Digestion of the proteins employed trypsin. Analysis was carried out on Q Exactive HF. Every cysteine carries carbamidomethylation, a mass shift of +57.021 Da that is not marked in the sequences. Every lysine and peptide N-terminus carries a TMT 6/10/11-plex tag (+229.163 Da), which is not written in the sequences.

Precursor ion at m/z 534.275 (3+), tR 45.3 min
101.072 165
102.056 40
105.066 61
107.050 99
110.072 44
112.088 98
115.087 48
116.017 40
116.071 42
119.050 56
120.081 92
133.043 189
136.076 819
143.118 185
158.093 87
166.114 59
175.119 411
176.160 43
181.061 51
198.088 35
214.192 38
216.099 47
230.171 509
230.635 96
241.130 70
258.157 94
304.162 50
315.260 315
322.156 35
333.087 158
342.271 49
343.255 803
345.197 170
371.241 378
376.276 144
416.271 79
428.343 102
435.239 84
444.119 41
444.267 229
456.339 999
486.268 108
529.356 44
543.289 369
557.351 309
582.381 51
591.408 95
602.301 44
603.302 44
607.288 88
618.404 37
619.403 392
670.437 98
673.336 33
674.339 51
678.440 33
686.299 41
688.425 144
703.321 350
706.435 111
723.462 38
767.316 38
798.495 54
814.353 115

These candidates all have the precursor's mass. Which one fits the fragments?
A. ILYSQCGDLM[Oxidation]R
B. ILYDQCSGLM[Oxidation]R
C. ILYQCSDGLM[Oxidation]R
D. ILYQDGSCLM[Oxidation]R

Option A, ILYSQCGDLM[Oxidation]R. Matched ions (b and y): 9 for A, 6 for B, 7 for C and 6 for D.

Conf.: firm
Peak labels: y1 175.119, y2 322.156, y3 435.239, y5 607.288, y6 767.316, b1 343.255, b2 456.339, b3 619.403, b4 706.435, y1-17 158.093, y2-64 258.157, y3-64 371.241, y4-64 486.268, y5-64 543.289, y6-64 703.321, b4-18 688.425, a1 315.260, a2 428.343, a3 591.408, a4 678.440, int(SQ-18) 198.088, int(SQ) 216.099, int(CGD) 333.087, immonium Q 101.072, immonium R-17 112.088, immonium C(cam) 133.043, immonium Y 136.076, cleaved tag 230.171